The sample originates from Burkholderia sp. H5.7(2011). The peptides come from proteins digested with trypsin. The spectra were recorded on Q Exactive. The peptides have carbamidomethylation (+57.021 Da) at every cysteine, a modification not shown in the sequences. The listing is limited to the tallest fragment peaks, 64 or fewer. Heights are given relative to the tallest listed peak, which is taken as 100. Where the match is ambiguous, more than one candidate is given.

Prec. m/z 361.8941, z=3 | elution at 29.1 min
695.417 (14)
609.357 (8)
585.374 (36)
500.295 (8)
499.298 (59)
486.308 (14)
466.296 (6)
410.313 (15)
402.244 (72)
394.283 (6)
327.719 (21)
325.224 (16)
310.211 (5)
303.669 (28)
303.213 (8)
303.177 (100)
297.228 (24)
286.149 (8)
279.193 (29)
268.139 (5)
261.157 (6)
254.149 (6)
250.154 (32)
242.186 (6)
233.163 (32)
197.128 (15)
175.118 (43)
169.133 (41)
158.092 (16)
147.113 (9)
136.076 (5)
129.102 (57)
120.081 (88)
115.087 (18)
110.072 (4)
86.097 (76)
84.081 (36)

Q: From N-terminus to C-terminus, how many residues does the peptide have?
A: 10 amino acid residues.

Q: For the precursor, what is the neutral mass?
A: From (m/z − 1.00728) × 3 we get 1082.660 Da.

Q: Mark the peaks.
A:
175.118 y1
303.177 y3
402.244 y4
499.298 y5
250.154 y5^2
695.417 y7
261.157 b2
486.308 b4
585.374 b5
158.092 y1-17
286.149 y3-17
233.163 a2
169.133 int. PV-28
197.128 int. PV
242.186 int. LK
254.149 int. PVG
325.224 int. KPV
84.081 imm K-17
86.097 imm L/I
120.081 imm F

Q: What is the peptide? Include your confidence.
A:
1. FLKPVPVGAR, 99%

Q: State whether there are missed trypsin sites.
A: None.

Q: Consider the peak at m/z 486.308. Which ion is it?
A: Assignment for m/z 486.308: b4, i.e. the first 4 residues (FLKP), charge 1+.

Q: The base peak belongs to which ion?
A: What appears at m/z 303.177 is y3, namely the last 3 residues (GAR), charge 1+.

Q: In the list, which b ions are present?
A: b2, b4 and b5.